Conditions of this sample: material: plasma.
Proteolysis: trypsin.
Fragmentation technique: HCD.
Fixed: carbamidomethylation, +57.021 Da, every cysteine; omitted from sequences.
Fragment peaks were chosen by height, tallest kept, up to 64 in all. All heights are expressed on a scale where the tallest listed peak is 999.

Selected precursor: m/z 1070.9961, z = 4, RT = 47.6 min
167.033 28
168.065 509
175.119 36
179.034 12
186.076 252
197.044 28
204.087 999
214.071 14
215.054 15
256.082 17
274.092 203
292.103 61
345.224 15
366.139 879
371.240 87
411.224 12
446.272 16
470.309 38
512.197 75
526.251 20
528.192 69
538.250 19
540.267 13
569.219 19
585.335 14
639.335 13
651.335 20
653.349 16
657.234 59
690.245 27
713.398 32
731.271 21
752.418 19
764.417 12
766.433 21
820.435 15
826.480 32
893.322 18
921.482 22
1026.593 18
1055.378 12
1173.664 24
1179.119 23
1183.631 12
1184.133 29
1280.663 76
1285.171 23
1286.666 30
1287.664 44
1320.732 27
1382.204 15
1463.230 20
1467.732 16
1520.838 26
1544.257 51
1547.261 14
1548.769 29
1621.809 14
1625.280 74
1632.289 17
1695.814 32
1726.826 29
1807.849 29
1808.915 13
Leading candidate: VSNQTLSLFFTVLQDVPVR plus an N-glycan near 2118 Da; its composition is open - 90%
Precursor neutral mass: 4279.955 Da
Assignments:
204.087	HexNAc oxonium
366.139	HexHexNAc oxonium
168.065	HexNAc-2H2O oxonium
186.076	HexNAc-H2O oxonium
371.240	y3
512.197	HexHexNAcFuc oxonium
528.192	Hex2HexNAc oxonium
470.309	y4
175.119	y1
713.398	y6
826.480	y7
1184.133	Y1++ 13C
1320.732	y11
1520.838	y13
1173.664	y10
1285.171	Y2++
752.418	y13-NH3++
1026.593	y9
585.335	y5
411.224	internal-DVPV
1183.631	Y1++